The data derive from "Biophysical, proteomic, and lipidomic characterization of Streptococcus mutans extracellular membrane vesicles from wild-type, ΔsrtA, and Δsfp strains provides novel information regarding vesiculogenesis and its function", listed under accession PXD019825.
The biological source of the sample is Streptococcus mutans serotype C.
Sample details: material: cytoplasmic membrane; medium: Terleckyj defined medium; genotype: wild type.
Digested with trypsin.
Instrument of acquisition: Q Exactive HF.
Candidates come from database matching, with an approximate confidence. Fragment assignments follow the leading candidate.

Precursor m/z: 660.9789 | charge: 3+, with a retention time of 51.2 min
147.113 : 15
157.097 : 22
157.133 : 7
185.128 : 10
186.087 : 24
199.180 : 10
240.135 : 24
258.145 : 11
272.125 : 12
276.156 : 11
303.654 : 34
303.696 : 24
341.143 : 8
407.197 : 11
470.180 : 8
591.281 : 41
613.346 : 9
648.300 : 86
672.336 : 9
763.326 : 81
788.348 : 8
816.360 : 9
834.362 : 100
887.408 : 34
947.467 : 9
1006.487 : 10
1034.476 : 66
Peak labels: y1 +K = 147.113, y2 +E = 276.156, y3 +M = 407.197, y5 +PS = 591.281, y6 +G = 648.300, y7 +D = 763.326, y8 +A = 834.362, y9 +I = 947.467, b2 +VG = 157.097, b3 +D = 272.125, b9 = 887.408, b10 +F = 1034.476, y2-H2O = 258.145, y8-H2O = 816.360, b4-H2O = 341.143, a10 = 1006.487, IA-CO internal = 157.133, IA internal = 185.128
Assignment: VGDSVEKGDFIADGPSMEK, probability 0.99
Share of listed intensity explained: 78%
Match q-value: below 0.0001
Organism: Streptococcus mutans
Neutral mass: 1979.915 Da
Residues the ladder does not order: V1-G2, S4-D9, P15-S16